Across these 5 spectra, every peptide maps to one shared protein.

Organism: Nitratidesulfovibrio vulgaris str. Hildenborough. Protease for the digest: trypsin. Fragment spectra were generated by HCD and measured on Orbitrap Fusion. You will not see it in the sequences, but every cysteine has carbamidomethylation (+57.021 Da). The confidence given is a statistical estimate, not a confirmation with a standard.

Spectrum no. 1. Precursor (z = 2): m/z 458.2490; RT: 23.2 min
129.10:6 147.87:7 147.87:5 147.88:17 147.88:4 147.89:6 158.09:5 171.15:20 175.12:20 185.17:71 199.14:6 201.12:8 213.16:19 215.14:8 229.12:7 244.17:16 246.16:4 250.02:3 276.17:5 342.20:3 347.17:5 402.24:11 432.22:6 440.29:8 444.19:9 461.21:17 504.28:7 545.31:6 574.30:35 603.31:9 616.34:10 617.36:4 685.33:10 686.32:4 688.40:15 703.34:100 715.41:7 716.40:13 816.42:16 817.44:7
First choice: VIEINGDR, probability 99%
Interpreted peaks:
y_1-NH3 158.09
y_1 175.12
a_2 185.17
b_2 213.16
b_3 342.20
y_3 347.17
y_4-NH3 444.19
y_4 461.21
y_5 574.30
y_6-H2O 685.33
y_6 703.34
y_7 816.42
Likely interfering peptide: QAVALGEAR [z=2] - y_2 246.16, y_4 432.22, y_5 545.31, y_6 616.34, y_7 715.41

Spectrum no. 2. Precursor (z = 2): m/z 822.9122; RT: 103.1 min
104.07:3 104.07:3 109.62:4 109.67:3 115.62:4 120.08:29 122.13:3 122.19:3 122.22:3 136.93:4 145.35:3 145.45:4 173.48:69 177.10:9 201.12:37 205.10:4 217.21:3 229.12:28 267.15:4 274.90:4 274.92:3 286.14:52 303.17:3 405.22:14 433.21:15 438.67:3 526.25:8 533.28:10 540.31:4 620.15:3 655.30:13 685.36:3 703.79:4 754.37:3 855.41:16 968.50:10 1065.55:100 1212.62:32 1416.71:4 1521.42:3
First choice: DLGFFPLTVEYSEK, probability 99%
Interpreted peaks:
immonium F 120.08
int(GF-CO) 177.10
a_2 201.12
int(GF) 205.10
b_2 229.12
b_3 286.14
a_4 405.22
b_4 433.21
y_4 526.25
y_9^2 533.28
int(PLTVE) 540.31
y_5 655.30
y_6 754.37
y_7 855.41
y_8 968.50
y_9 1065.55
y_10 1212.62
y_12 1416.71

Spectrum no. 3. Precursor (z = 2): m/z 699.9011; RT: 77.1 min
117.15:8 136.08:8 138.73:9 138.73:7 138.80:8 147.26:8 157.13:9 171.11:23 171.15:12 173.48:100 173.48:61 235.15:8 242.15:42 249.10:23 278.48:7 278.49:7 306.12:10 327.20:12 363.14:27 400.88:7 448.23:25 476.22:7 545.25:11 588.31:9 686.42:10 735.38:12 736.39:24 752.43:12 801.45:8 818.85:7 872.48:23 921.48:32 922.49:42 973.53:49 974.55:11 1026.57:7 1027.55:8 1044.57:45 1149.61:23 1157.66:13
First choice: VAALATADLDVALR, probability 99%
Interpreted peaks:
b_2 171.11
b_3 242.15
int(AALA) 327.20
y_6 686.42
y_7 801.45
y_8 872.48
y_9 973.53
y_10-H2O 1026.57
y_10-NH3 1027.55
y_10 1044.57
y_11 1157.66

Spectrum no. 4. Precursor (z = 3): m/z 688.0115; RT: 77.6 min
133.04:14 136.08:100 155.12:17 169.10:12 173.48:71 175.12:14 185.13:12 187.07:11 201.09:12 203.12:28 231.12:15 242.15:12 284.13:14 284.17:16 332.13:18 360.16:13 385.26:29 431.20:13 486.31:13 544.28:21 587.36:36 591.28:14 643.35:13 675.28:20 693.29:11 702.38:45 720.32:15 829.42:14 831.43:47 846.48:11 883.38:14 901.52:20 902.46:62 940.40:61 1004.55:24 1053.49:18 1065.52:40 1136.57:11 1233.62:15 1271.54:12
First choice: VMEALVADPAYAEDTTPLR, probability 99%
Interpreted peaks:
immonium Y 136.08
int(PA) 169.10
y_1 175.12
int(AL) 185.13
int(AD) 187.07
int(EA) 201.09
a_2 203.12
b_2 231.12
int(ADP) 284.13
int(MEA) 332.13
b_3 360.16
y_3 385.26
b_4 431.20
y_4 486.31
b_5 544.28
y_5 587.36
b_6 643.35
y_6 702.38
b_8 829.42
y_7 831.43
y_8 902.46
y_9 1065.52
y_10 1136.57
y_11 1233.62
Likely interfering peptide: QGYGTADVGCIGYECFHK [z=3] - y_2 284.17, y_4 591.28, b_7 693.29, y_5 720.32, y_6 883.38, y_7 940.40, y_8 1053.49

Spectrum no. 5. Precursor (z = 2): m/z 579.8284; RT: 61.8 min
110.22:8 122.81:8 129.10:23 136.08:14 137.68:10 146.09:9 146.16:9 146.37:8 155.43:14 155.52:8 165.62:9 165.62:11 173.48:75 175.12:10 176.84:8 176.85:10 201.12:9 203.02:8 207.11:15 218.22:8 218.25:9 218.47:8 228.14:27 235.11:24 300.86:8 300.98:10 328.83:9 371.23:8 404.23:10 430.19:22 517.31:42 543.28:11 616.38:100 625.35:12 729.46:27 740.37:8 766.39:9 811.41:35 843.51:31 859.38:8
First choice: SDLNIVLAASR, probability 99%
Interpreted peaks:
y_1 175.12
y_4 404.23
b_4 430.19
y_5 517.31
b_5 543.28
y_6 616.38
y_7 729.46
y_8 843.51

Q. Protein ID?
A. Polyribonucleotide nucleotidyltransferase (pnp, Q72ER6).

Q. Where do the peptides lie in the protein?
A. DLGFFPLTVEYSEK (55-68), SDLNIVLAASR (176-186), VAALATADLDVALR (249-262), VMEALVADPAYAEDTTPLR (280-298), VIEINGDR (682-689).

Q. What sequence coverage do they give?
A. Out of 760 residues, 66; that is 9%.